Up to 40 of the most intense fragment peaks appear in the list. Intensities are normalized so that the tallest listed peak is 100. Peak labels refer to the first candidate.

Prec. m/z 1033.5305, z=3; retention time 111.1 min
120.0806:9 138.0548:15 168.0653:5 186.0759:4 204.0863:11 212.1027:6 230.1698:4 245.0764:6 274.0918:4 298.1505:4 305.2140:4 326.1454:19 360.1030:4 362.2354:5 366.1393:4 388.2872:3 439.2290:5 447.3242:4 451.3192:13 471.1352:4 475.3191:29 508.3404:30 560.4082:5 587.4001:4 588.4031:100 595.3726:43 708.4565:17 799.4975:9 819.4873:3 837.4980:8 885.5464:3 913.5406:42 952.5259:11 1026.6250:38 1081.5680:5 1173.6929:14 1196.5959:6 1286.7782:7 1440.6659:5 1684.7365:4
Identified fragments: 451.3192 = y1 +K[+304.2071], 508.3404 = y2 +G, 595.3726 = y3 +S, 708.4565 = y4 +L, 837.4980 = y5 +E, 952.5259 = y6 +D, 1081.5680 = y7 +E, 1196.5959 = y8 +D, 1440.6659 = y10 +DE, 1684.7365 = y12 +DE, 362.2354 = b1 +[+304.2071]-G, 475.3191 = b2 +I, 588.4031 = b3 +I, 799.4975 = b5 +PN, 913.5406 = b6 +N, 1026.6250 = b7 +L, 1173.6929 = b8 +F, 1286.7782 = b9 +L, 819.4873 = y5-H2O, 447.3242 = a2, 560.4082 = a3, 885.5464 = a6, 212.1027 = int(PN), 245.0764 = int(DE), 326.1454 = int(PNN), 360.1030 = int(DED), 439.2290 = int(IPNN), 120.0806 = immonium F, 305.2140 = tag ion
Match: [+304.2071]-GIIPNNLFLQDEDEDEDELSGK[+304.2071] - 99%
Chemical formula: C122[13C]14H214N28[15N]4O49; Theoretical neutral mass: 3097.5589 Da; Residues whose order the peaks leave open: P4-N5, D11-E12, D13-E14

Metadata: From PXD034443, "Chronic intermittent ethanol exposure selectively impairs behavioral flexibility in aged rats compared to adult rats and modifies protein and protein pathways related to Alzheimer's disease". Sample species: Rattus norvegicus. Experimental condition: material: hippocampus; time: aged (70 weeks old at start); extract: phosphopeptide enrichment; tmt mix: ethanol gavage and water gavage rats; fraction: 4. The protease used was trypsin. Acquired on Q Exactive HF.